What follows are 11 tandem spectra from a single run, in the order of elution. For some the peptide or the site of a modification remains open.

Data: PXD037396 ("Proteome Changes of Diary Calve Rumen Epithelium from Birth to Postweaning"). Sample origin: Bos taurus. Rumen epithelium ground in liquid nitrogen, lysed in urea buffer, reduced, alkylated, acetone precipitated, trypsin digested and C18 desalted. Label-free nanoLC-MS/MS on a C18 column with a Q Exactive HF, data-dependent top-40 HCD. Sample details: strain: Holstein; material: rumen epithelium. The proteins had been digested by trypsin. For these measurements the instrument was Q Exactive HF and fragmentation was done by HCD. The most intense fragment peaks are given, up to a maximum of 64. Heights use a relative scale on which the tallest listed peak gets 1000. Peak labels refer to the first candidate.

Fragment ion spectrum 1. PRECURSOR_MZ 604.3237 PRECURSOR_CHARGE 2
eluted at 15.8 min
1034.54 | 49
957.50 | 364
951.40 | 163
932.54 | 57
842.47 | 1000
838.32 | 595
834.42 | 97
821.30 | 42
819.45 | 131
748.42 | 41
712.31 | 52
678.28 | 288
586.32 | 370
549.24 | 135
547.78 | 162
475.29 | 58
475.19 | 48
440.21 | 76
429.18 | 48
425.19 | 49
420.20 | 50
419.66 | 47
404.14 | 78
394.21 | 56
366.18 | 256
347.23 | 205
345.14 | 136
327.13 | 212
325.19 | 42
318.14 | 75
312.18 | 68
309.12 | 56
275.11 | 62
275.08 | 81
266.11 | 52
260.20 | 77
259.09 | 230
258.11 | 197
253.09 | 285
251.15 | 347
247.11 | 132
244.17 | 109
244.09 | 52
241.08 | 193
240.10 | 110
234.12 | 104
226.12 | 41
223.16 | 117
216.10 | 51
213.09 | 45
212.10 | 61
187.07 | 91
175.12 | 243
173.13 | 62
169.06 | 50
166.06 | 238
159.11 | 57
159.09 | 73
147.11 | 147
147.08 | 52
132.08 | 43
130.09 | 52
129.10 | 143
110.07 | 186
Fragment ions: 175.12 (y1 +R), 842.47 (y7), 957.50 (y8 +D), 547.78 (y9++ +H), 251.15 (b2 +IH), 366.18 (b3 +D), 223.16 (a2), 110.07 (imm(H))
Shortlist: {"IHDPQLVTER": "90%"}
Mods: none; Intensity explained: 30%; Stretches of unproven order: P4-E9
Probable co-eluting peptide: EGALC(+57.02)EENMR/2 at m/z 604.75, with 187.07 (b2), 258.11 (b3), 420.20 (y3), 549.24 (y4), 678.28 (y5), 838.32 (y6), 951.40 (y7)

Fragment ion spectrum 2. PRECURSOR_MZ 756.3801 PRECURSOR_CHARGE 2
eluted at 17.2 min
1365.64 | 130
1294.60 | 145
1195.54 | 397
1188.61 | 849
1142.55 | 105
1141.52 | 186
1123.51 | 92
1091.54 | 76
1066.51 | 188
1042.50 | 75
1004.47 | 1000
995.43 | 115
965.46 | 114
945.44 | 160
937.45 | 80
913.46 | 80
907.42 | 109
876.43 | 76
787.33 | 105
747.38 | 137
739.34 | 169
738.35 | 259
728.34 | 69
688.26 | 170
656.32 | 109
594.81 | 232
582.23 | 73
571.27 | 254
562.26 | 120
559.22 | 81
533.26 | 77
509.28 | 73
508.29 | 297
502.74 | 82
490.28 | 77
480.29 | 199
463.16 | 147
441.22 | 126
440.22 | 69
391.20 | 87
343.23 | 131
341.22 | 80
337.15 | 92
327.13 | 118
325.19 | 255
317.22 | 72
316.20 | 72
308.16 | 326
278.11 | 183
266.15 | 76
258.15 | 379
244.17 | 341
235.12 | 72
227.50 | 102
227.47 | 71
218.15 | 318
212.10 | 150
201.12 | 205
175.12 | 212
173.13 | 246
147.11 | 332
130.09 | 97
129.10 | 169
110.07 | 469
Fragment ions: 147.11 (y1 +K), 218.15 (y2 +A), 317.22 (y3 +V), 907.42 (y8), 1004.47 (y9 +P), 502.74 (y9++), 1141.52 (y10 +H), 571.27 (y10++), 656.32 (y12++ +GI), 201.12 (b2 +TV), 258.15 (b3 +G), 508.29 (b5 +IH), 937.45 (b9), 1066.51 (b10 +E), 1195.54 (b11 +E), 1294.60 (b12 +V), 1365.64 (b13 +A), 129.10 (y1-H2O), 130.09 (y1-NH3), 1123.51 (y10-H2O), 562.26 (y10-H2O++), 490.28 (b5-H2O), 173.13 (a2), 480.29 (a5), 747.38 (prec-H2O++), 559.22 (int. PTC(+57.02)AE), 688.26 (int. PTC(+57.02)AEE), 110.07 (imm(H))
Shortlist: {"TVGIHPTC(+57.02)AEEVAK": "99%"}
Mods: carbamidomethylation on C8; Intensity explained: 53%; Stretches of unproven order: T1-V2, T7-A9

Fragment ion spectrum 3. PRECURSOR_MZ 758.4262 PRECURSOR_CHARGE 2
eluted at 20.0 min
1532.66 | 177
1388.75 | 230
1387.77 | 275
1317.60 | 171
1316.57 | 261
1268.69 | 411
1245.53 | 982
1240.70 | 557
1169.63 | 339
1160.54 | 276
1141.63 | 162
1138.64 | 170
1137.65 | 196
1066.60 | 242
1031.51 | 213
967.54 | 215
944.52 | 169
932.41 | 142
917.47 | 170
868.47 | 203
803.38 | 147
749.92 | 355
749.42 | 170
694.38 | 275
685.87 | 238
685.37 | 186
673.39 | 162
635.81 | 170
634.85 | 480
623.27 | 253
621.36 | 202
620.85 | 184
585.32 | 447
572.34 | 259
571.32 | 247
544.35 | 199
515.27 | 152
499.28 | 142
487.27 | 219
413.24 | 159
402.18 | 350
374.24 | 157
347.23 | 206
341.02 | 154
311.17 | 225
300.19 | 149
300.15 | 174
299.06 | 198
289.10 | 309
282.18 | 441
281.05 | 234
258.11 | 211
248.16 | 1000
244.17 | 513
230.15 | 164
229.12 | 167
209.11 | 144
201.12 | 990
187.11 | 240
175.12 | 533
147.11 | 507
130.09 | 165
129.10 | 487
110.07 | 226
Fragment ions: 147.11 (y1 +K), 248.16 (y2 +T), 347.23 (y3 +V), 572.34 (y6 +PGA), 694.38 (y13++), 944.52 (b8), 1169.63 (b11 +PGA), 585.32 (b11++), 1268.69 (b12 +V), 634.85 (b12++), 685.37 (b13++ +T), 129.10 (y1-H2O), 130.09 (y1-NH3), 230.15 (y2-H2O), 685.87 (y13-NH3++), 1141.63 (a11), 1240.70 (a12), 749.42 (prec-H2O++), 749.92 (prec-NH3++), 515.27 (int. VC(+57.02)VR)
Shortlist: {"KGVC(+57.02)VRPFPGAVTK": "90%"}
Mods: carbamidomethylation on C4; Intensity explained: 37%; Stretches of unproven order: G2-F8, P9-A11

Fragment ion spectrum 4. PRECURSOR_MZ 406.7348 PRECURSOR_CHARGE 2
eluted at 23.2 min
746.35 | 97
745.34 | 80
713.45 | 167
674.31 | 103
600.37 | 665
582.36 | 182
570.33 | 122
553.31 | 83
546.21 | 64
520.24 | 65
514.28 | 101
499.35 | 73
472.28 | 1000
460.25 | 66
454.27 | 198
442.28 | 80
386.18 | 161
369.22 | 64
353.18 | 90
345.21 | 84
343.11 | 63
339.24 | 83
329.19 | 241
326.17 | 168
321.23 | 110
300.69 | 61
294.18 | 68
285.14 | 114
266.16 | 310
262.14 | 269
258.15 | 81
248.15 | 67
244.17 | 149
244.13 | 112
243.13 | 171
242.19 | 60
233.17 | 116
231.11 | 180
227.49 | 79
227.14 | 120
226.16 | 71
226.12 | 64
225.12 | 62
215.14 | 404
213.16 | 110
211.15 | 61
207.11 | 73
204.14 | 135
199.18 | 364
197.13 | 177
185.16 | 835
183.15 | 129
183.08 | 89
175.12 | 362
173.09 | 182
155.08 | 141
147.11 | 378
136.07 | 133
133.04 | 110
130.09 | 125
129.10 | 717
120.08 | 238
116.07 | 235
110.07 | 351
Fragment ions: 175.12 (y1 +R), 329.19 (y3 +PG), 442.28 (y4 +I), 570.33 (y5 +Q), 243.13 (b2 +EL), 553.31 (y5-NH3), 225.12 (b2-H2O), 353.18 (b3-H2O), 215.14 (a2)
Shortlist: {"ELQIPGR": "40%", "ELQLPGR": "40%"}
The I/L forms fit the peaks equally well.

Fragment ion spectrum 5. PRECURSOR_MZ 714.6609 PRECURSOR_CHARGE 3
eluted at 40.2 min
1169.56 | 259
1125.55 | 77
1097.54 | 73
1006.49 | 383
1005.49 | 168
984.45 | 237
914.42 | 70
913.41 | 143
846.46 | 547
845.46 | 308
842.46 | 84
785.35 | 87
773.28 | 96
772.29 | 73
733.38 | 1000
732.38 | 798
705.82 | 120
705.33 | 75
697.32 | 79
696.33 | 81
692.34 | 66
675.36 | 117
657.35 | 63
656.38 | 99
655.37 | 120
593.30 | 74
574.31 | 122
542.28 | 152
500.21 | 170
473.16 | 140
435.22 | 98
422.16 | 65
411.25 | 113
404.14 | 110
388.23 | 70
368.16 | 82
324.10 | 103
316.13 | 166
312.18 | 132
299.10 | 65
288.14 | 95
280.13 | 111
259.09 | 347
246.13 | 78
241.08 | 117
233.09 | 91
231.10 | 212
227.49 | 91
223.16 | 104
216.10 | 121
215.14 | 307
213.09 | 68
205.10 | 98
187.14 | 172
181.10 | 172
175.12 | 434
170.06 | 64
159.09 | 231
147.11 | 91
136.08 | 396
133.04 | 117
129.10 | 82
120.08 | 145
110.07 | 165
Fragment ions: 175.12 (y1 +R), 785.35 (y7), 913.41 (y8 +Q), 984.45 (y9 +A), 316.13 (b2 +WE), 288.14 (a2), 110.07 (imm(H)), 159.09 (imm(W))
Shortlist: {"WELTAEGEEIAQEGSHEAR": "90%"}
Mods: none; Intensity explained: 14%; Stretches of unproven order: W1-E2, L3-I10, E13-A18
Probable co-eluting peptide: EEYC(+57.02)IGTWNVR/2 at m/z 713.82, with 259.09 (b2), 388.23 (y3), 574.31 (y4), 675.36 (y5), 732.38 (y6), 845.46 (y7), 1005.49 (y8)

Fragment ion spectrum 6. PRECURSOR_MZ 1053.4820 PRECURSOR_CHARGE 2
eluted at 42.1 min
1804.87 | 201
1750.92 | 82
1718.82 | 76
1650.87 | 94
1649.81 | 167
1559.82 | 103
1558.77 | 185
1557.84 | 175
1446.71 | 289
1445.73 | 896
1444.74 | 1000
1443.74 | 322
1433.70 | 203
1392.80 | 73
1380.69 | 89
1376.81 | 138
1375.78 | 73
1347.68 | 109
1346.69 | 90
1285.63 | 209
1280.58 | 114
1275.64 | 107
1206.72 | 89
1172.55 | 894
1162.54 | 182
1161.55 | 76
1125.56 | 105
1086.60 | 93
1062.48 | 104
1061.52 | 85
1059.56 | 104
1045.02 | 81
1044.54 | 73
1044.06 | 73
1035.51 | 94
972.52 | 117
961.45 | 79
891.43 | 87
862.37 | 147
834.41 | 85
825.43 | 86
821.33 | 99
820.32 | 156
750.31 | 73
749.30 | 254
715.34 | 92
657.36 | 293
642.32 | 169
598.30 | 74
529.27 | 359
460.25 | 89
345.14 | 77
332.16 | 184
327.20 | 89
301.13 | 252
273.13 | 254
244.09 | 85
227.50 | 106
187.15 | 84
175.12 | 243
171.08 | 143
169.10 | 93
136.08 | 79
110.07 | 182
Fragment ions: 175.12 (y1 +R), 749.30 (y6), 862.37 (y7 +I), 961.45 (y8 +V), 1172.55 (y10 +PN), 1285.63 (y11 +L), 1558.77 (y13 +LC(+57.02)), 821.33 (b7)
Shortlist: {"TTGQC(+57.02)LC(+57.02)LPNVIGQNC(+57.02)DR": "90%"}
Mods: carbamidomethylation on C5, carbamidomethylation on C7 and carbamidomethylation on C16; Intensity explained: 19%; Stretches of unproven order: T1-C5, L6-C7, P9-N10, G13-D17
Probable co-eluting peptide: GGTPAYLPSSLSPQSSLPTSR/2 at m/z 1052.04, with 460.25 (y4), 1044.54 (b11), 1346.69 (y13), 1443.74 (y14)

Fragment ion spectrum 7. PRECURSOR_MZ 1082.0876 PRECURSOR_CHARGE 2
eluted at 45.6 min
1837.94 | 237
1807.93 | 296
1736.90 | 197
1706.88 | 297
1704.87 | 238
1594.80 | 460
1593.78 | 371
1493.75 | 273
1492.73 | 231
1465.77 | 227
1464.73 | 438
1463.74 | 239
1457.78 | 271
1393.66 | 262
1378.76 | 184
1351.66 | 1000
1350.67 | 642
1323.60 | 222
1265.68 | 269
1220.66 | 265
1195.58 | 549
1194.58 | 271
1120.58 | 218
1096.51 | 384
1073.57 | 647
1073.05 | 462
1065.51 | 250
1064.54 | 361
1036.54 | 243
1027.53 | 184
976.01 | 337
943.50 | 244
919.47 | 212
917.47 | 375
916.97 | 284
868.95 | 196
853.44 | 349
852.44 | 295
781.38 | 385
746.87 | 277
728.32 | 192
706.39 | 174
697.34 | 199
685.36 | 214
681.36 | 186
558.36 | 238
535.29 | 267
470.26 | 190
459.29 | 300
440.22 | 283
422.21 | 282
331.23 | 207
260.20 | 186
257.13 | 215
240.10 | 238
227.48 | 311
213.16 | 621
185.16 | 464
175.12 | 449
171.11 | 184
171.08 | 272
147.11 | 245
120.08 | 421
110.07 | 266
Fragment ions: 147.11 (y1 +K), 260.20 (y2 +I), 331.23 (y3 +A), 459.29 (y4 +Q), 558.36 (y5 +V), 1265.68 (y11), 1378.76 (y12 +I), 1736.90 (y16), 868.95 (y16++), 1837.94 (y17 +T), 919.47 (y17++), 976.01 (y18++ +I), 213.16 (b2 +IV), 1393.66 (b13), 697.34 (b13++), 1492.73 (b14 +V), 746.87 (b14++), 1704.87 (b16 +LV), 916.97 (b17++ +Q), 943.50 (b18-H2O++), 185.16 (a2), 1464.73 (a14), 1073.57 (prec-NH3++), 110.07 (imm(H)), 917.47 (b17++ isotope)
Shortlist: {"IVITGDADIDHDQVLVQAIK": "99%"}
Mods: none; Intensity explained: 37%; Stretches of unproven order: I1-V2, G5-D8, D10-Q13

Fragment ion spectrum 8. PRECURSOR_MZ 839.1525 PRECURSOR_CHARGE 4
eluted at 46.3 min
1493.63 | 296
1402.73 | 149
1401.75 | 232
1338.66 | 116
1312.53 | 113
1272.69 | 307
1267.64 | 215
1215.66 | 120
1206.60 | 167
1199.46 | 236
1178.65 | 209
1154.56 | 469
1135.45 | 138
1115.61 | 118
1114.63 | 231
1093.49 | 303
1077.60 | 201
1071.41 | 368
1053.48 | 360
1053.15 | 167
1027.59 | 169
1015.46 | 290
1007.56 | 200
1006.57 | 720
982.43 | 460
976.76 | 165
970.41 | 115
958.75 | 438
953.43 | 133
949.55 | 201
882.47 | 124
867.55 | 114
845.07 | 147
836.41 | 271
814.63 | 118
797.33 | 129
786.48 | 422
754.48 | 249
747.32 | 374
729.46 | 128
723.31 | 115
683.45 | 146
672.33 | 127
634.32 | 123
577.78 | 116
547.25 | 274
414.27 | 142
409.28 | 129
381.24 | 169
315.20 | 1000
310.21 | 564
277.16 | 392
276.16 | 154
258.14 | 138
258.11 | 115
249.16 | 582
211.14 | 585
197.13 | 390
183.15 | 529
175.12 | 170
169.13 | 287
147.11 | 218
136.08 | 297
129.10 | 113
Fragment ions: 147.11 (y1 +K), 276.16 (y2 +E), 970.41 (y8), 1493.63 (y13), 747.32 (y13++), 845.07 (y22+++), 958.75 (y25+++ +PED), 982.43 (y26+++ +A), 1015.46 (y27+++ +V), 1053.15 (y28+++ +L), 197.13 (b2 +VP), 310.21 (b3 +L), 409.28 (b4 +V), 129.10 (y1-H2O), 258.14 (y2-H2O), 169.13 (a2), 136.08 (imm(Y))
Shortlist: {"VPLVAPEDLRDDIIENAPTSHTEEYSGEEK": "90%"}
Mods: none; Intensity explained: 28%; Stretches of unproven order: V1-P2, P6-D8, L9-A17, P18-T22, E23-E28

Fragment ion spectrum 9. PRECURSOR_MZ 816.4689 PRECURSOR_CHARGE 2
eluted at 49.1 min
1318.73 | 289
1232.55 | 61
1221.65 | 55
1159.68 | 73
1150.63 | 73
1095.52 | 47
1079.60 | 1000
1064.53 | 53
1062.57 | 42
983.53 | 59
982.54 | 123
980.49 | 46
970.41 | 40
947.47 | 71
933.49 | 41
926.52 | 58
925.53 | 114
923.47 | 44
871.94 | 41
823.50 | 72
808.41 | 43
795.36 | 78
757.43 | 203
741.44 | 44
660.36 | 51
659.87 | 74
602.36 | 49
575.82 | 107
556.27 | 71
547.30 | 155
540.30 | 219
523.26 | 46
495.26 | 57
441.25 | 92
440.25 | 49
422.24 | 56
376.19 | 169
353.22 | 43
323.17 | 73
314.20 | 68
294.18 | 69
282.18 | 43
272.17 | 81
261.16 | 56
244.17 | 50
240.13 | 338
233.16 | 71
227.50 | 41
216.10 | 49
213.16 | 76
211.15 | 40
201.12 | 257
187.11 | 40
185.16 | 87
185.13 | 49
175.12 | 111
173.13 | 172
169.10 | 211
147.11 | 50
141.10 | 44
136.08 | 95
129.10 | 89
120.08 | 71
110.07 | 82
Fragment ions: 175.12 (y1 +R), 547.30 (y4 +PFQ), 757.43 (y6 +PI), 925.53 (y8 +PA), 982.54 (y9 +G), 1079.60 (y10 +P), 540.30 (y10++), 1150.63 (y11 +A), 575.82 (y11++), 1221.65 (y12 +A), 1318.73 (y13 +P), 659.87 (y13++), 201.12 (b2 +SI), 314.20 (b3 +L), 1062.57 (y10-NH3), 173.13 (a2), 141.10 (int. PA-CO), 169.10 (int. PA), 211.15 (int. LP), 240.13 (int. PAA), 282.18 (int. LPA), 323.17 (int. APGP), 353.22 (int. LPAA), 120.08 (imm(F))
Shortlist: {"SILPAAPGPAPIPFQR": "99%"}
Mods: none; Intensity explained: 61%; Stretches of unproven order: S1-I2, P9-A10, P11-I12, P13-Q15

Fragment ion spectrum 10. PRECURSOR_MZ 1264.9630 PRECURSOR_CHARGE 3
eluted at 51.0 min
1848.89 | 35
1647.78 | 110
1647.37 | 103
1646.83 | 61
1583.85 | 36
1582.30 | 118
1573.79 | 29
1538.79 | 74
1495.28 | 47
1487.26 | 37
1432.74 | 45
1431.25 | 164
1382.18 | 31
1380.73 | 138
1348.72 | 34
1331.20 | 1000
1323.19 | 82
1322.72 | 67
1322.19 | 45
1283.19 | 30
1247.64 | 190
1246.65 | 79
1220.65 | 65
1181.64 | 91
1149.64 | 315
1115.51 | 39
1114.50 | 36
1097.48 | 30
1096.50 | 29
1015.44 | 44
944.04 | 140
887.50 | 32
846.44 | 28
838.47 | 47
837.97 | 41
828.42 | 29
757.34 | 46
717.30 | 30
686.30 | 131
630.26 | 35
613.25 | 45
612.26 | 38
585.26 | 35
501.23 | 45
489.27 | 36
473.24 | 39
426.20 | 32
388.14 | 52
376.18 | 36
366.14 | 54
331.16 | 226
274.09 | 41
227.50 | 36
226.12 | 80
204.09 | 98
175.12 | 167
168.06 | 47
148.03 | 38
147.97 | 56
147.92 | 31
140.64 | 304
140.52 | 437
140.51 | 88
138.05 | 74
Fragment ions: 175.12 (y1 +R), 1348.72 (y13), 837.97 (y16++ +GLR), 887.50 (y17++ +V), 944.04 (y18++ +I), 1181.64 (y23++), 1331.20 (y26++ +PSD), 1380.73 (y27++ +V), 1431.25 (y28++ +T), 1495.28 (y29++ +Q), 1538.79 (y30++ +S), 1582.30 (y31++ +S), 1646.83 (y32++ +E), 388.14 (b4), 501.23 (b5 +L), 630.26 (b6 +E), 717.30 (b7 +S), 1322.19 (y26-H2O++), 1573.79 (y31-NH3++), 612.26 (b6-H2O), 613.25 (b6-NH3), 1015.44 (b10-H2O), 1114.50 (b11-H2O), 473.24 (a5), 838.47 (y16++ isotope), 1115.51 (b11-H2O isotope)
Shortlist: {"TDNGLESSQTVPSDSTATDIVGLRPGTSYQVAVSALR": "90%"}
Mods: none; Intensity explained: 45%; Stretches of unproven order: T1-G4, P12-D14, S15-D19, G22-R24, P25-L36

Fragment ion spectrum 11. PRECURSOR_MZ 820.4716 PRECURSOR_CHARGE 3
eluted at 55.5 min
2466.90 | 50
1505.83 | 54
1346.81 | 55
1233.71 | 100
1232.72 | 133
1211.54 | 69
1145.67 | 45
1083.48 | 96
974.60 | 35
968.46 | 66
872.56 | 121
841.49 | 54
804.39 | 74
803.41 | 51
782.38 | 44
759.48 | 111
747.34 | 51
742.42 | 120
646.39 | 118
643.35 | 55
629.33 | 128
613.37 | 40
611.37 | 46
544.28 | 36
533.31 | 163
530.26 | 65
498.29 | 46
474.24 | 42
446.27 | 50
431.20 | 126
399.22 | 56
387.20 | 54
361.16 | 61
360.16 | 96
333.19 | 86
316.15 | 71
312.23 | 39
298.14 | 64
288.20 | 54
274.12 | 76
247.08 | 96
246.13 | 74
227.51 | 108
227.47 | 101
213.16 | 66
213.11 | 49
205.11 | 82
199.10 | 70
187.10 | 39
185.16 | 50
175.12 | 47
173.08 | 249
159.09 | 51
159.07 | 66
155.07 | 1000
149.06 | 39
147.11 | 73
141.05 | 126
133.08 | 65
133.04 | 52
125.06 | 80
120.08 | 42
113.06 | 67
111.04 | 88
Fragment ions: 147.11 (y1 +K), 333.19 (y2 +W), 446.27 (y3 +L), 533.31 (y4 +S), 646.39 (y5 +L), 759.48 (y6 +L), 872.56 (y7 +L), 1145.67 (y9 +C(+57.02)L), 1232.72 (y10 +S), 1505.83 (y12 +C(+57.02)L), 247.08 (b2 +MD), 360.16 (b3 +L), 431.20 (b4 +A), 530.26 (b5 +V), 629.33 (b6 +V), 742.42 (b7 +L), 841.49 (b8 +V), 312.23 (int. VVL), 361.16 (int. C(+57.02)LS), 387.20 (int. LC(+57.02)L), 399.22 (int. DLAV), 474.24 (int. LC(+57.02)LS), 133.04 (imm(C(cam))), 159.09 (imm(W))
Shortlist: {"MDLAVVLVLC(+57.02)LSC(+57.02)LLLLSLWK": "90%"}
Mods: carbamidomethylation on C10 and carbamidomethylation on C13; Intensity explained: 35%; Stretches of unproven order: M1-D2, C10-L11, C13-L14